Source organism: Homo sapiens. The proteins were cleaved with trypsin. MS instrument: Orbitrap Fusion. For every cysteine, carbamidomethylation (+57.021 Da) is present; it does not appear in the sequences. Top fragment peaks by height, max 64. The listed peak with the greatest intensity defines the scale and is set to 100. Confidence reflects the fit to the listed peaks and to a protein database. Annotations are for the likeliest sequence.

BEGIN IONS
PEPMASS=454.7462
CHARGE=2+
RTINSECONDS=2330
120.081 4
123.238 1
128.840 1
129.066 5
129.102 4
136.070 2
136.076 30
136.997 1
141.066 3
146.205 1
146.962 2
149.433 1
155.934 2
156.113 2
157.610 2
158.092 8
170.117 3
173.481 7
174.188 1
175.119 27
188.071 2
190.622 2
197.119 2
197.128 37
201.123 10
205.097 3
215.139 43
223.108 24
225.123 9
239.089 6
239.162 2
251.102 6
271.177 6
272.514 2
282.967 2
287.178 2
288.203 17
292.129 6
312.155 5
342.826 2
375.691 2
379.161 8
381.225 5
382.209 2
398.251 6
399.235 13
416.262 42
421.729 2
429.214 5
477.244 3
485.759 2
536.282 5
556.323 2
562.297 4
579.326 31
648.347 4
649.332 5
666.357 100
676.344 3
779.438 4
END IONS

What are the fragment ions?
- immonium Y, 136.076
- y1-17, 158.092
- y1, 175.119
- int(LS), 201.123
- a2, 215.139
- int(SY-28), 223.108
- b2-18, 225.123
- int(SY), 251.102
- y2-17, 271.177
- y2, 288.203
- int(YQ), 292.129
- b3-18, 312.155
- int(SYQ), 379.161
- y3-18, 398.251
- y3-17, 399.235
- y3, 416.262
- y4-17, 562.297
- y4, 579.326
- y5-18, 648.347
- y5-17, 649.332
- y5, 666.357
- y6, 779.438

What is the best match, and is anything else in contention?
* ELSYQIR (confidence 99%)

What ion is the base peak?
The m/z 666.357 peak is y5, meaning the last 5 residues (SYQIR), charge 1+.

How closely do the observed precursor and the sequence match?
Using the theoretical m/z of 454.7454, one obtains an error of +1.7 ppm.

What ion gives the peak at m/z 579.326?
m/z 579.326 corresponds to y4, i.e. the last 4 residues (YQIR), charge 1+.